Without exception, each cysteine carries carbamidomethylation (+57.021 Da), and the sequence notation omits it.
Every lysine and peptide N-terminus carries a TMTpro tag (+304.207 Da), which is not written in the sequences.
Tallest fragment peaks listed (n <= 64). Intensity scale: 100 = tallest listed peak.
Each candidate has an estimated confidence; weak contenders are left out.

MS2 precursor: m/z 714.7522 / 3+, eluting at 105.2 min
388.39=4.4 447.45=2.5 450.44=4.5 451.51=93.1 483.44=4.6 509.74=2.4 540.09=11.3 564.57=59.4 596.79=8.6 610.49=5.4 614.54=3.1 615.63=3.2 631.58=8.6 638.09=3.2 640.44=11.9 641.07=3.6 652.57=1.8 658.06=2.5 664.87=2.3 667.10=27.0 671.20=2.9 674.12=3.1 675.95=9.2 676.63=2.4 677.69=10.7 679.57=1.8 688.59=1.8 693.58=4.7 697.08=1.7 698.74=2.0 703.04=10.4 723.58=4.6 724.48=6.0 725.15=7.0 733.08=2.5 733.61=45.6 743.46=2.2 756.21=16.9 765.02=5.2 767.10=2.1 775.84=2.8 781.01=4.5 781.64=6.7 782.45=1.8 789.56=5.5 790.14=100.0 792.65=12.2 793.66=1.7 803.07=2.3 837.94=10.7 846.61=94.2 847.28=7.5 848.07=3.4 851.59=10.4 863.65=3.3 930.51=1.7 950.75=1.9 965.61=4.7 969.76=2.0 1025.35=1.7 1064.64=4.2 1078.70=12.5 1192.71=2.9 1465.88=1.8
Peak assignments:
b12 2+	790.14
b13 2+	846.61
y1	451.51
y2	564.57
b11 2+	733.61
b10-H2O 2+	667.10
b7	1078.70
y4	792.65
b9 2+	640.44
b7 2+	540.09
y3	677.69
b13-H2O 2+ or b13-NH3 2+	837.94
b5	851.59
b10 2+	675.95
b9-H2O 2+	631.58
b8 2+	596.79
b11-H2O 2+	724.48
b3	610.49
b6	965.61
b4	723.58
b12-H2O 2+	781.01
y7	1064.64
y5	863.65
b8	1192.71
b2	447.45
y11 2+	767.10
y6	950.75
b11	1465.88
y4 M+1	793.66
Putative peptide: AAYLQNLNSADLLK
Certainty: 0.99
Not ruled out: none
Chemical formula: C84[13C]14H162N20[15N]4O28
Calculated mass: 2141.2341 Da
Precursor error: +0.3 ppm
Share of listed intensity explained: 81%
Bonds covered: 12 of 13
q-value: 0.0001
Measured neutral mass: 2141.235 Da
Stretches of unproven order: A1-A2

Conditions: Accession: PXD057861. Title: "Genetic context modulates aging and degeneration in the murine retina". The sample analysed here came from Mus musculus. Proteins were digested with trypsin. Measured on Orbitrap Eclipse (CID). The fragment scans are low resolution (about ±0.5 m/z).